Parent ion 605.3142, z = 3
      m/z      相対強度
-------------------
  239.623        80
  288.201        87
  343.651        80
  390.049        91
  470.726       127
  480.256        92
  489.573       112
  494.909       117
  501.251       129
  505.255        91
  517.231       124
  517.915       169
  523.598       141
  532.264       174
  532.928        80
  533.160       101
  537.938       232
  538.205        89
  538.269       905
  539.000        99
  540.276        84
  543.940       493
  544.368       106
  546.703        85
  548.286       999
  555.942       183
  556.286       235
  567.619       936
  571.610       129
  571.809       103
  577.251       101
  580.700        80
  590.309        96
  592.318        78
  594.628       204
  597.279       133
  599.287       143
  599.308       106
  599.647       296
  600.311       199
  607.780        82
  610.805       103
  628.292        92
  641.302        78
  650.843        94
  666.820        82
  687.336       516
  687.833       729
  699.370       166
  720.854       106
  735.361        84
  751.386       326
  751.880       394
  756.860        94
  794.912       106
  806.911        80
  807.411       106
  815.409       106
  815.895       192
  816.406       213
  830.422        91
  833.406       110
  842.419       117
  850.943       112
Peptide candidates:
  LAQKYDHQREQELR, fairly confident, 90%
Mass error: -1.3 ppm
Explained intensity: 43%
Cleavages seen: 6 of 13
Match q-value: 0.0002
Species: Ovis aries
Measured neutral mass: 1812.921 Da
Matched peaks: 288.20 (y2) | 543.94 (y12+++) | 548.29 (y8++) | 567.62 (y13+++) | 597.28 (y9-NH3++) | 599.31 (parent-H2O+++) | 599.65 (parent-NH3+++) | 687.34 (y10++) | 687.83 (y10++ isotope) | 751.39 (y11++) | 806.91 (y12-NH3++) | 807.41 (y12-NH3++ isotope) | 815.41 (y12++) | 842.42 (y13-NH3++) | 850.94 (y13++)

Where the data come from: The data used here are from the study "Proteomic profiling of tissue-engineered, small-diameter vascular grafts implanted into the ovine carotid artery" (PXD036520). This one is from Ovis aries. Proteins were cut into peptides with trypsin. Spectrometer: timsTOF Pro.